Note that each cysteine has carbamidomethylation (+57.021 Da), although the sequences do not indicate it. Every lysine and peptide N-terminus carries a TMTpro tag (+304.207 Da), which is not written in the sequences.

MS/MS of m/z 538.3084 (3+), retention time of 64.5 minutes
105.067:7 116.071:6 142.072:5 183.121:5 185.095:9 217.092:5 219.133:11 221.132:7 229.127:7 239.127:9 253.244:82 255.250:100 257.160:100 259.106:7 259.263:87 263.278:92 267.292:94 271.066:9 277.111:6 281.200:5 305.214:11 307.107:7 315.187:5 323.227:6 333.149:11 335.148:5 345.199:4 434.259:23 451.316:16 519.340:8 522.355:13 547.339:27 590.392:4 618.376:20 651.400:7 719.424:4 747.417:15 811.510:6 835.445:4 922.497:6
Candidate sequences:
1. EIAESQEAK: 99%
PTMs: only the fixed ones
Formula: C57[13C]14H119N13[15N]4O24
Share of listed intensity explained: 17%
Bonds covered: 7 of 8
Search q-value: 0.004
Fragment ions:
105.067 7 ?
116.071 6 ?
142.072 5 ?
183.121 5 ?
185.095 9 ?
217.092 5 ?
219.133 11 ?
221.132 7 ?
229.127 7 ?
239.127 9 ?
253.244 82 ?
255.250 100 ?
257.160 100 ?
259.106 7 ?
259.263 87 ?
263.278 92 ?
267.292 94 ?
271.066 9 ?
277.111 6 ?
281.200 5 ?
305.214 11 whole tag
307.107 7 ?
315.187 5 ?
323.227 6 ?
333.149 11 ?
335.148 5 ?
345.199 4 ?
434.259 23 b1
451.316 16 y1
519.340 8 a2
522.355 13 y2
547.339 27 b2
590.392 4 ?
618.376 20 b3
651.400 7 y3
719.424 4 a4
747.417 15 b4
811.510 6 ?
835.445 4 ?
922.497 6 ?

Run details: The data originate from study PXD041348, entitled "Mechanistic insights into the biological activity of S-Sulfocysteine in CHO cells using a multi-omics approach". The analysed material came from Cricetulus griseus. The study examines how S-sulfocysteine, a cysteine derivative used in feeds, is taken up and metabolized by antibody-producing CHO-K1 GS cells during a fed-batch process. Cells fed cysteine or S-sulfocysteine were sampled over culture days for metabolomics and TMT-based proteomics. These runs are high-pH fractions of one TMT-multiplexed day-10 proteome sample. Cell pellets lysed in RIPA, reduced/alkylated, on-bead trypsin digestion (KingFisher), TMTpro 16plex labeling, mixed, high-pH reversed-phase fractionation; nanoLC on Aurora C18 column with timsTOF Pro in DDA-PASEF positive mode. Recorded for this sample: run type: fraction series; strain: CHO-K1 GS; material: cells; extract: tryptic peptides, high pH reversed-phase fraction; fraction: fraction 1. Digested with trypsin. Tandem mass spectra were obtained on timsTOF Pro.